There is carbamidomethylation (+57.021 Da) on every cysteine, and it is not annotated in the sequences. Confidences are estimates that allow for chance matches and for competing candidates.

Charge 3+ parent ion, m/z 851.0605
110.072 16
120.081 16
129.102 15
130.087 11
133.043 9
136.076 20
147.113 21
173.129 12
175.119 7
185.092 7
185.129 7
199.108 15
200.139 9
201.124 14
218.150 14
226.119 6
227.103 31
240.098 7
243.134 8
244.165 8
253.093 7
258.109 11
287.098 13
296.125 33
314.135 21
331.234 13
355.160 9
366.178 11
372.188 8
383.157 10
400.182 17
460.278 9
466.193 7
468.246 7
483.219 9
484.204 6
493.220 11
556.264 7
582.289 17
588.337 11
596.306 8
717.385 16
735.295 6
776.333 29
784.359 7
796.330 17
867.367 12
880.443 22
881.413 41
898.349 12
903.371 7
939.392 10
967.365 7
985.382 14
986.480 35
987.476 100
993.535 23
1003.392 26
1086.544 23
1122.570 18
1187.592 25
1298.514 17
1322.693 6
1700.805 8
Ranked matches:
#1 FM[+15.9949]THGN[-17.0265]GATSPESLELYEQELAK (prob. 65%)
#2 another sequence or form (prob. 35%)
Measured neutral mass: 2550.160 Da
Labelled peaks: int. SPE-H2O (296.125), b10 (1003.392), y8 (993.535), y7 (880.443), int. SPE (314.135), y1 (147.113), imm. Y (136.076), y9 (1122.570), b13-H2O (1298.514), imm. F (120.081), imm. H (110.072), y6 (717.385), y1-H2O (129.102), y2-NH3 (201.124), b10-H2O (985.382), y2 (218.150), y3 (331.234), b9-H2O (898.349), y1-NH3 (130.087), y5 (588.337), b4-H2O++ (258.109), b10-CH4SO (939.392), y4 (460.278), y2-H2O (200.139), int. PESLE (556.264), y11 (1322.693)

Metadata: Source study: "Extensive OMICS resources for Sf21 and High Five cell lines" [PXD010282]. Species in the dataset: Spodoptera frugiperda and Trichoplusia ni. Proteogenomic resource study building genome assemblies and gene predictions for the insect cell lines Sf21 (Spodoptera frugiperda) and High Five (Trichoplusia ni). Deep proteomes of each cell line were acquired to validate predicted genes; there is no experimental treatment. Sample conditions: strain: Sf21; material: cells; extract: tryptic peptides, high pH reversed-phase prefractionated; method: MaxQuant Andromeda peak list, HCD FTMS. Digestion enzyme: trypsin. Fragment m/z values are singly charged equivalents where a charge could be assigned, and as recorded otherwise.